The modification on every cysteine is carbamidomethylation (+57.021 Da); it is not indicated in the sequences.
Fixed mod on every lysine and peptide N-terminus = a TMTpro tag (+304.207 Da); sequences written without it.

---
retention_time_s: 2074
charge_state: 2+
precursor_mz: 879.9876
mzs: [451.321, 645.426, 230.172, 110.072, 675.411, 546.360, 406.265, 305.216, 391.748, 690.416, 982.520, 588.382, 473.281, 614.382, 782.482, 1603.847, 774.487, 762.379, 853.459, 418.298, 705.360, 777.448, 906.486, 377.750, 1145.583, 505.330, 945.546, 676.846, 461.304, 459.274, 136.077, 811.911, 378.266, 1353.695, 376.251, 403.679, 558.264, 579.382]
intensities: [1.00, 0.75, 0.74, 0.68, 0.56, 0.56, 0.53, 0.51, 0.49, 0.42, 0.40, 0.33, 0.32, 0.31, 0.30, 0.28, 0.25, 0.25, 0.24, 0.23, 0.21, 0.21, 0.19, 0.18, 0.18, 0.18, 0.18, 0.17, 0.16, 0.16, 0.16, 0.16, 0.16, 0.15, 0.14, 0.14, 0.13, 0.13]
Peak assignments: 451.321 -> y(1) +K, 614.382 -> y(2) +Y, 777.448 -> y(3) +Y, 906.486 -> y(4) +E, 1353.695 -> y(8), 406.265 -> b(1) +T, 505.330 -> b(2) +V, 690.416 -> b(4) +GQ, 853.459 -> b(5) +Y, 982.520 -> b(6) +E, 1145.583 -> b(7) +Y, 378.266 -> a(1), 136.077 -> immonium Y, 305.216 -> cleaved tag
What it could be:
  TVGQYEYYK	99%
PTMs: only the fixed ones; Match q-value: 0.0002; Organism: Mus musculus; Neutral mass: 1757.961 Da

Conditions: Sample: Mus musculus. The sample: material: medial prefrontal cortex. The enzyme used for digestion was trypsin. Recorded on Orbitrap Fusion Lumos.